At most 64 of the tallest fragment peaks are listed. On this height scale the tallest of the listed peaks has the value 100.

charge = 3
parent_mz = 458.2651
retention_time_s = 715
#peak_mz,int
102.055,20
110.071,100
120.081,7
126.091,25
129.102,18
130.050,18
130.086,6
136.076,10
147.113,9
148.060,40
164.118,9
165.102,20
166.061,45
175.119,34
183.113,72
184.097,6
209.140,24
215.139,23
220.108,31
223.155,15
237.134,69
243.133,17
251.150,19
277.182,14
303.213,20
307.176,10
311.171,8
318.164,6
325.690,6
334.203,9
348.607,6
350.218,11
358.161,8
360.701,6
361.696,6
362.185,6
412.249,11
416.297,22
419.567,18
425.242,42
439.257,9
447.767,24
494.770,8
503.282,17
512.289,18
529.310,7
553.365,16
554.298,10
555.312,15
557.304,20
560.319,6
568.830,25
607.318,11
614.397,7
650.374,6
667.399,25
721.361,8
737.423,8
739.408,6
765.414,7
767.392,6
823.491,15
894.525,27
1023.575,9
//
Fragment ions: 102.055 [immonium E] | 110.071 [immonium H] | 175.119 [y1] | 209.140 [a2] | 215.139 [internal LE-CO] | 223.155 [internal HL-CO] | 237.134 [b2] | 243.133 [internal LE] | 251.150 [internal HL] | 277.182 [y4 2+] | 303.213 [y2] | 325.690 [y5-NH3 2+] | 334.203 [y5 2+] | 350.218 [b3] | 412.249 [y7 2+] | 416.297 [y3] | 425.242 [y11 3+] | 439.257 [y8-NH3 2+] | 447.767 [y8 2+] | 503.282 [y9-H2O 2+] | 512.289 [y9 2+] | 560.319 [y10-NH3 2+] | 568.830 [y10 2+] | 607.318 [b6] | 650.374 [y5-NH3] | 667.399 [y5] | 823.491 [y7] | 894.525 [y8] | 1023.575 [y9]
Proposed peptide: VHLEAGVNHIKR (99%)
Molecular formula: C60H101N21O16 | Monoisotopic mass: 1371.7735 Da | Precursor error: -0.0 ppm | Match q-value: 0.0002 | From protein: Larval serum protein 2 (Lsp2, Q24388) | Precursor neutral mass: 1371.773 Da | Order taken from the database: none

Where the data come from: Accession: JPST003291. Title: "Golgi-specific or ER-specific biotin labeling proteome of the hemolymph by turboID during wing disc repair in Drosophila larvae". organism=Drosophila melanogaster. The sample: material: larval hemolymph; genotype: fat body Mgat2-V5-TurboID (Golgi-targeted); treatment: wing disc ablation. The protease here was trypsin. The peptide ions were fragmented by HCD; the mass spectrometer was Q Exactive.